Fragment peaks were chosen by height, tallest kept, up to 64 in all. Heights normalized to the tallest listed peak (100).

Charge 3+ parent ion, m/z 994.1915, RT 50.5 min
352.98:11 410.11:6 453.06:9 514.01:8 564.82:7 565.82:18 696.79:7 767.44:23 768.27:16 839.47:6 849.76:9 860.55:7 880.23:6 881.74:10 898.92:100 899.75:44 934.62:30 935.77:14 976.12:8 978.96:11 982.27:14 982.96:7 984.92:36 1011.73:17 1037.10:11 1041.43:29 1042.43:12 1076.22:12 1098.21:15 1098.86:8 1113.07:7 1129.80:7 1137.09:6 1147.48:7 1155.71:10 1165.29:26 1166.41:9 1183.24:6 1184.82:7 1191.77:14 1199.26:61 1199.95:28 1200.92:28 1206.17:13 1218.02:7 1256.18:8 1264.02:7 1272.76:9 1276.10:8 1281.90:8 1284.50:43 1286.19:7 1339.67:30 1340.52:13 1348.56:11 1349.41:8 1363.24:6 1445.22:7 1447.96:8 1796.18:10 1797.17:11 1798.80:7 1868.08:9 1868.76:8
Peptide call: QGVQGISDLITAPGYVNLDFADVKTVMK with an M+1 precursor 80% or Q[+0.9840]GVQGISDLITAPGYVNLDFADVKTVMK 5%
A deamidated peptide is hard to tell from a heavier isotope of the unmodified one.
Measured neutral mass: 2979.553 Da (M+1 peak)
Peak annotations, assuming the first: 898.92 is y16(2+) or b9, 1199.26 is y22(2+), 1284.50 is y24(2+), 984.92 is y18(2+), 934.62 is y17(2+), 1339.67 is y25-H2O(2+), 767.44 is b8-H2O, 1011.73 is b10, 1098.21 is y20(2+), 1348.56 is y25(2+), 1155.71 is y21(2+), 881.74 is b9-NH3, 1868.08 is y17, 976.12 is y18-H2O(2+), 1264.02 is b13-NH3

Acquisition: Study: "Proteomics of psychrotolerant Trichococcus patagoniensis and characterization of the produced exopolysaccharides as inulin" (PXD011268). The material is from Trichococcus patagoniensis. Experimental condition: strain: DSM 18806T; material: cells; treatment: growth at 30 °C; extract: French press lysate, in-gel tryptic digest; fraction: gel slice b. Enzymatic digestion was performed using trypsin. Fragment spectra were generated by CID and measured on LTQ Orbitrap. Expect fragment mass errors of up to 0.5 m/z.